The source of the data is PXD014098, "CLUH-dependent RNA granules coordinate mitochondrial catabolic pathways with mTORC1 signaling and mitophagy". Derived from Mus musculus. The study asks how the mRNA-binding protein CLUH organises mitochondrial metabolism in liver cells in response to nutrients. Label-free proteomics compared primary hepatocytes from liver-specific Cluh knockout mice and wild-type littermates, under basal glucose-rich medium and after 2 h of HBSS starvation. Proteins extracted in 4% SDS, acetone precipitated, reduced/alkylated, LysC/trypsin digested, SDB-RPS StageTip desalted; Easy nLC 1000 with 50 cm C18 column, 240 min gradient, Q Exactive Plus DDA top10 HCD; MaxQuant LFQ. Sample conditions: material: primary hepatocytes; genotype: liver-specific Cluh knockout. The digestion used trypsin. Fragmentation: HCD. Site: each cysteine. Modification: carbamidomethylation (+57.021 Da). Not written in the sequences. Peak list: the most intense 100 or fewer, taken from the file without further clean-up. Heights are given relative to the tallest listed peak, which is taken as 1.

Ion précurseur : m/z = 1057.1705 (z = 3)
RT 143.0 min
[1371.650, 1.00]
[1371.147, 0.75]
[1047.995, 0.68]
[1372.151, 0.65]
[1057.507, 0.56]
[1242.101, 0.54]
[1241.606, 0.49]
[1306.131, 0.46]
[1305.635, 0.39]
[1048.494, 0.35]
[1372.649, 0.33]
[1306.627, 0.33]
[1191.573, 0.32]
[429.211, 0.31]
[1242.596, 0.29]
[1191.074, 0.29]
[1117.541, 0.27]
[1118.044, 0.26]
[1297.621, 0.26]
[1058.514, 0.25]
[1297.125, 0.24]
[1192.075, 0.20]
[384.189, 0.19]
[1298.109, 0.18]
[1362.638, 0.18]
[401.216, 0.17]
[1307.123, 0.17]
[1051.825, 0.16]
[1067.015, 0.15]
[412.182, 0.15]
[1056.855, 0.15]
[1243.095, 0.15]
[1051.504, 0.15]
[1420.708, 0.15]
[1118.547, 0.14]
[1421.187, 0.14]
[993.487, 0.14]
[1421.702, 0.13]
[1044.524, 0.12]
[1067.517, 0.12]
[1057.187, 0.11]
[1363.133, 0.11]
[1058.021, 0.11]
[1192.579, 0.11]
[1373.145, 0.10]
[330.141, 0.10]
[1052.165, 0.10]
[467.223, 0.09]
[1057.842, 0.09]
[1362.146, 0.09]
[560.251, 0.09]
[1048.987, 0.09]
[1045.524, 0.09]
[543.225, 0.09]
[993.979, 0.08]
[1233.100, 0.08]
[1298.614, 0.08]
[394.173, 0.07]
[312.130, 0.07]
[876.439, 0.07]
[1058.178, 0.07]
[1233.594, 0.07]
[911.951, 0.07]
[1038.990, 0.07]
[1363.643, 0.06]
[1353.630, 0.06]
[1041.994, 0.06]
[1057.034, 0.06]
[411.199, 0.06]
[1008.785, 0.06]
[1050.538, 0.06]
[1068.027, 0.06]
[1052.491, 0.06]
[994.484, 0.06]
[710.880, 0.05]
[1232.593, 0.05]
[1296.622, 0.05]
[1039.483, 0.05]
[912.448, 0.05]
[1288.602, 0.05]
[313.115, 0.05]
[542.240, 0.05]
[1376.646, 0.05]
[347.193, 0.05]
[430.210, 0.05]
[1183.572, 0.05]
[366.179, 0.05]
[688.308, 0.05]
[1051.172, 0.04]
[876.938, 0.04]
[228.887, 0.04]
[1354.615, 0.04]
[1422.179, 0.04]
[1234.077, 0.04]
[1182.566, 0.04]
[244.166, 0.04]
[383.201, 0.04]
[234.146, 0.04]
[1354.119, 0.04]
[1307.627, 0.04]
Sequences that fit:
1. AGSNVMQTFTFYASEDKLENRGNYVAEK 0.99
Modified residues: none; Molecular formula: C138H209N37O47S; Theoretical neutral mass: 3168.4822 Da; Bonds covered: 14 of 27; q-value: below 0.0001; Measured neutral mass: 3168.490 Da; Residues the ladder does not order: A1-N4, S14-D16, K17-E19, N20-Y24, A26-K28
Labelled peaks:
312.13  b(4)-H2O
313.12  b(4)-NH3
330.14  b(4)
347.19  y(3)
401.22  a(5)
411.20  b(5)-H2O
412.18  b(5)-NH3
429.21  b(5)
430.21  b(5) isotope
542.24  b(6)-H2O
543.23  b(6)-NH3
560.25  b(6)
688.31  b(7)
710.88  y(12)^2
876.44  y(15)^2
876.94  y(15)^2 isotope
911.95  y(16)^2
912.45  y(16)^2 isotope
993.49  y(17)^2
1050.54  y(9)
1051.17  prec-H2O^3
1051.50  prec-NH3^3
1067.02  y(18)^2
1067.52  y(18)^2 isotope
1068.03  y(18)^2 2nd isotope
1117.54  y(19)^2
1118.04  y(19)^2 isotope
1118.55  y(19)^2 2nd isotope
1191.07  y(20)^2
1191.57  y(20)^2 isotope
1192.08  y(20)^2 2nd isotope
1192.58  y(20)^2 3rd isotope
1232.59  y(21)-H2O^2
1233.10  y(21)-H2O^2 isotope
1233.59  y(21)-H2O^2 2nd isotope
1241.61  y(21)^2
1242.10  y(21)^2 isotope
1242.60  y(21)^2 2nd isotope
1243.10  y(21)^2 3rd isotope
1296.62  y(22)-H2O^2
1297.13  y(22)-NH3^2
1297.62  y(22)-NH3^2 isotope
1305.64  y(22)^2
1306.13  y(22)^2 isotope
1306.63  y(22)^2 2nd isotope
1307.12  y(22)^2 3rd isotope
1353.63  b(24)-H2O^2
1362.15  y(23)-H2O^2
1362.64  b(24)^2
1363.13  b(24)^2 isotope
1363.64  b(24)^2 2nd isotope
1371.15  y(23)^2
1371.65  y(23)^2 isotope
1372.15  y(23)^2 2nd isotope
1372.65  y(23)^2 3rd isotope
1420.71  y(24)^2